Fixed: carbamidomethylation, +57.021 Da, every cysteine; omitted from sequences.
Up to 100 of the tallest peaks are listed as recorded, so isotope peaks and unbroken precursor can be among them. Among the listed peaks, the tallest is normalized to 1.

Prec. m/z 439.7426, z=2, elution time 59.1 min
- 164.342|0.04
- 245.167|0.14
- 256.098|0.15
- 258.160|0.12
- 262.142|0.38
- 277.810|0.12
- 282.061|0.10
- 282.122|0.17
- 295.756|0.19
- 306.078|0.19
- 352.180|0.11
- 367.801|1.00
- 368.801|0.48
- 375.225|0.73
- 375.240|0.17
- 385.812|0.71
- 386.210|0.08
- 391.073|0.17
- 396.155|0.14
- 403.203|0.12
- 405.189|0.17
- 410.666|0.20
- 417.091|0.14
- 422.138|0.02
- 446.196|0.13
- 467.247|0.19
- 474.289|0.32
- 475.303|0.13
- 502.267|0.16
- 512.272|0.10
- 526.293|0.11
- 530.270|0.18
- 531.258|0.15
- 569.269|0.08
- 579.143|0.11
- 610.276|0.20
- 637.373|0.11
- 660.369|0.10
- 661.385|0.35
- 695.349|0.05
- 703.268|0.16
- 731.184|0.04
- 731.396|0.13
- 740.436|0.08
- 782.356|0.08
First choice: FAWVLDK
Certainty: 0.95
Modifications: none | Monoisotopic mass: 877.4698 Da | Precursor error: +1.0 ppm | Bonds covered: 5 of 6 | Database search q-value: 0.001 | Measured neutral mass: 877.471 Da | Order not fixed by the main ion series: D6-K7
Ion assignments:
* 262.142 = y2
* 375.225 = y3
* 405.189 = b3
* 474.289 = y4
* 660.369 = y5
* 731.396 = y6

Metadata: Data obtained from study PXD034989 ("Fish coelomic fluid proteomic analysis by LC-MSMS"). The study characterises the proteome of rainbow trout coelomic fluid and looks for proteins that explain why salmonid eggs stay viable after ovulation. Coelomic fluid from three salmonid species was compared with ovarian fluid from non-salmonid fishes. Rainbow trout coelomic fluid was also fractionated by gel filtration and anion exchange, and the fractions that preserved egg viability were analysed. The peptides result from digestion with trypsin. The instrument in this experiment was timsTOF Pro.